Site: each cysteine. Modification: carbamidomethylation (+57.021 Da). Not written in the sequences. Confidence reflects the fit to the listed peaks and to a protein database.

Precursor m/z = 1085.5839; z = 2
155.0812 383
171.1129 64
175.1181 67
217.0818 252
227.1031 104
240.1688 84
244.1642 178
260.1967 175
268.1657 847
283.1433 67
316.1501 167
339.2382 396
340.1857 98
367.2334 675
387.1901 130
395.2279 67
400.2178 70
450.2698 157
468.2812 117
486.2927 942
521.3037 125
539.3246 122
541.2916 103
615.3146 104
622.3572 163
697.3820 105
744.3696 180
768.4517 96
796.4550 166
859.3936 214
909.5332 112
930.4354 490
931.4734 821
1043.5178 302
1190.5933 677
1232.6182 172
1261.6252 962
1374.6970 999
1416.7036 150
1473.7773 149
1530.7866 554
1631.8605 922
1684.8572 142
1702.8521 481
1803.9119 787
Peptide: PGLVTATGVLAFLADEEPELK
Match confidence: 99%
Close rivals: none
Mods: none
Elemental formula: C99H160N22O32
Monoisotopic mass: 2169.1569 Da
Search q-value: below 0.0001
Source protein: 26S proteasome regulatory subunit RPN2 (SMACR_08623, A0A8S8ZDR2)
Residues: 2-22
Organism: Sordaria macrospora
Assigned peaks:
ion	m/z
b2	155.0812
int GL	171.1129
int EP	227.1031
a3	240.1688
y2	260.1967
b3	268.1657
a4	339.2382
int PEL	340.1857
b4	367.2334
b5-H2O	450.2698
b5	468.2812
y4	486.2927
b6-H2O	521.3037
b6	539.3246
b7-H2O	622.3572
b8	697.3820
y6	744.3696
b9	796.4550
y7	859.3936
b10	909.5332
y8	930.4354
y9	1043.5178
y10	1190.5933
y11	1261.6252
y12	1374.6970
y13	1473.7773
y14	1530.7866
y15	1631.8605
b17	1684.8572
y17	1803.9119

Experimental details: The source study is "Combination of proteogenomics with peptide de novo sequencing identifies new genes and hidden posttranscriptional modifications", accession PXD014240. Organism: Sordaria macrospora. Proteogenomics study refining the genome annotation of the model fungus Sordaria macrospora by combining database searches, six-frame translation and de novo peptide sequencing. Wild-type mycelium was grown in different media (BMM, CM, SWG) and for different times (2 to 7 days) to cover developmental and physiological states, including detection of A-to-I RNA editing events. Experimental condition: strain: R19027 (wild type); genotype: wild type; genome: PRJNA391581; material: mycelium; time: 7 days; medium: BMM liquid medium; method: trypsin digestion, pH 8. The digest was prepared with trypsin.